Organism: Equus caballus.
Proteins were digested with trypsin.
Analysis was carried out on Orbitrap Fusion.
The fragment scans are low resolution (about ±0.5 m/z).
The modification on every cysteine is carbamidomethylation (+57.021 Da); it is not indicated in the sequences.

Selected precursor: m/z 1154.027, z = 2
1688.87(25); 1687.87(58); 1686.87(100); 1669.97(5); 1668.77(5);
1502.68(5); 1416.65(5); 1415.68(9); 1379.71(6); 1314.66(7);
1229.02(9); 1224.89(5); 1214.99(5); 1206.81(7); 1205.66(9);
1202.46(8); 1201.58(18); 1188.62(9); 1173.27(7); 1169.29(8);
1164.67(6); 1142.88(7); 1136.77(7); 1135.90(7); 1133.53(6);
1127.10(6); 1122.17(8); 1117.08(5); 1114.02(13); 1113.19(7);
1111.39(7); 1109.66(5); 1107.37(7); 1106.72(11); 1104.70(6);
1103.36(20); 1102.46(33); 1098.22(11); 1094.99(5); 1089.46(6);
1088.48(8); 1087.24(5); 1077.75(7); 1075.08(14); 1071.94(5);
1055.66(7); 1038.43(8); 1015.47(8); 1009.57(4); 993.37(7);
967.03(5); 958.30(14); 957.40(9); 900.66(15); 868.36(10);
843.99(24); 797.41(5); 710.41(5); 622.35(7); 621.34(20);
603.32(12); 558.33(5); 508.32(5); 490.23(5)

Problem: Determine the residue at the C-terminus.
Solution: Lysine, symbol K.

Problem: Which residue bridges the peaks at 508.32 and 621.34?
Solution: The gap is 113.02, which matches leucine or isoleucine (L/I), residue mass 113.08.

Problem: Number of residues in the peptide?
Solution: Number of residues: 23.

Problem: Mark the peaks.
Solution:
b5-H2O	490.23
b5	508.32
b6-H2O	603.32
b6	621.34
b6 13C	622.35
y7	710.41
y8	797.41
y17²⁺	843.99
y9	868.36
y18²⁺	900.66
y10	1015.47
y21²⁺	1075.08
b11-H2O	1088.48
b11-H2O 13C	1089.46
y11	1102.46
y11 13C	1103.36
b11	1106.72
b12-NH3	1188.62
y12	1201.58
y12 13C	1202.46
b12	1205.66
b12 13C	1206.81
y13	1314.66
y14	1415.68
y14 13C	1416.65
y15	1502.68
y17-H2O	1668.77
y17	1686.87
y17 13C	1687.87

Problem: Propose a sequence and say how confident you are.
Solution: SAYDALPSSTIVSM[Oxidation]ASCASGSTK
Assignment confidence: 0.99

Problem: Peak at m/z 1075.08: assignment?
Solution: Identity of m/z 1075.08: y21²⁺ - the last 21 residues (YDALPSSTIVSMASCASGSTK), charge 2+.

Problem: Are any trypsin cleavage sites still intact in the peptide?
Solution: No, none.

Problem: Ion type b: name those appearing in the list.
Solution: b5, b6, b11 and b12.

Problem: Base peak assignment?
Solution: The annotation at m/z 1686.87 is y17, which stands for the last 17 residues (PSSTIVSMASCASGSTK), charge 1+.